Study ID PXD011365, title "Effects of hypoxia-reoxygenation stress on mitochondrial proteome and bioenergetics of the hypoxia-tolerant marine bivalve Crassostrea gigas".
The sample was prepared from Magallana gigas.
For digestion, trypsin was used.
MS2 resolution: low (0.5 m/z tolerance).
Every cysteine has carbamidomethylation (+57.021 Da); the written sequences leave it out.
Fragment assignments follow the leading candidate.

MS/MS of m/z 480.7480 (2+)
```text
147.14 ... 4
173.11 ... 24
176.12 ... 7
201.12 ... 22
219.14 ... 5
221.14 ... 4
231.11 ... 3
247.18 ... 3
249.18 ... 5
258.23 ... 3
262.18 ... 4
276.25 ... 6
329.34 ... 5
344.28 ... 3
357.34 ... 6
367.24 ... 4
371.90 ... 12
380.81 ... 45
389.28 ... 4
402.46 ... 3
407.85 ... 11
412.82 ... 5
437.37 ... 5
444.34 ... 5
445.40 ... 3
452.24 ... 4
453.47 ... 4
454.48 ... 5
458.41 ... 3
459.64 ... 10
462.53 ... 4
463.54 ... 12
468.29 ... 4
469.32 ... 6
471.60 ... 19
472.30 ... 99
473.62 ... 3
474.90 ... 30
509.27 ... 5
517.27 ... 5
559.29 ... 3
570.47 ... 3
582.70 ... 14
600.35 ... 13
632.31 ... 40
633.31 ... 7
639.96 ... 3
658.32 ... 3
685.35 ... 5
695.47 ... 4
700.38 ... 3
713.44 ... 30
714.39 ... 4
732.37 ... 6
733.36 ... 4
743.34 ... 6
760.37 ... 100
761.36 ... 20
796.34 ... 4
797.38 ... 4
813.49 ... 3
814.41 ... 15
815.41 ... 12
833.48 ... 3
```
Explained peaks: 147.14 y1 | 173.11 a2 | 201.12 b2 | 258.23 y2-H2O | 276.25 y2 | 371.90 y6-H2O^2 | 380.81 y6^2 | 389.28 y3 | 471.60 p-H2O^2 | 685.35 b6 | 760.37 y6 | 761.36 y6 13C | 796.34 b7-H2O | 813.49 y7-H2O | 814.41 b7
Rank 1: EAEELLEK
Reliability: possible, 45%
Runners-up: EAEEIIEK, possible, 45%
The sequence fits with Ile and with Leu.
Observed mass: 959.481 Da